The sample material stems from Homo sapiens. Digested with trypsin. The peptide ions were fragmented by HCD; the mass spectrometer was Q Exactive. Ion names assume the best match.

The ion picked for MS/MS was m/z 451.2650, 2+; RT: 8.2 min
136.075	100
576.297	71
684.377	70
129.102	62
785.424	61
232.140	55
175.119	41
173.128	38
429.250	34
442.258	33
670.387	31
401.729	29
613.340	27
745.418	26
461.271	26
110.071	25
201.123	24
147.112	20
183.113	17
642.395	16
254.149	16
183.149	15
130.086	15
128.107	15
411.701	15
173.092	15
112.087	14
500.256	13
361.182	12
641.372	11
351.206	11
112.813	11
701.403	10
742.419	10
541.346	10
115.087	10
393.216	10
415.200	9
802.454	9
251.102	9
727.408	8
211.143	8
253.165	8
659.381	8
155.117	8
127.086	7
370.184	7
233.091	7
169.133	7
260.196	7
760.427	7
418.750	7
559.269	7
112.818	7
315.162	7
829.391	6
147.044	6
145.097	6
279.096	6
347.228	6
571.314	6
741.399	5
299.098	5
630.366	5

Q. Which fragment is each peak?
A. 175.119 [y1 +R]; 232.140 [y2 +G]; 361.182 [y3 +E]; 630.366 [y5 +LR]; 701.403 [y6 +A]; 351.206 [y6++]; 802.454 [y7 +T]; 401.729 [y7++]; 201.123 [b2 +VT]; 541.346 [b5 +ALR]; 670.387 [b6 +E]; 727.408 [b7 +G]; 500.256 [y4-NH3]; 613.340 [y5-NH3]; 684.377 [y6-NH3]; 785.424 [y7-NH3]; 393.216 [y7-NH3++]; 183.113 [b2-H2O]; 254.149 [b3-H2O]; 173.128 [a2]; 642.395 [a6]; 442.258 [parent-H2O++]; 145.097 [int(TA-CO)]; 173.092 [int(TA)]; 112.087 [immonium R-NH3]

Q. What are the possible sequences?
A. VTALREGR
How sure: high
Alternatives: nothing close

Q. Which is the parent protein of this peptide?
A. Basement membrane-specific heparan sulfate proteoglycan core protein (HSPG2, P98160), residues 4296 to 4303.

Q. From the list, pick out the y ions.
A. y1, y2, y3, y5, y6 and y7.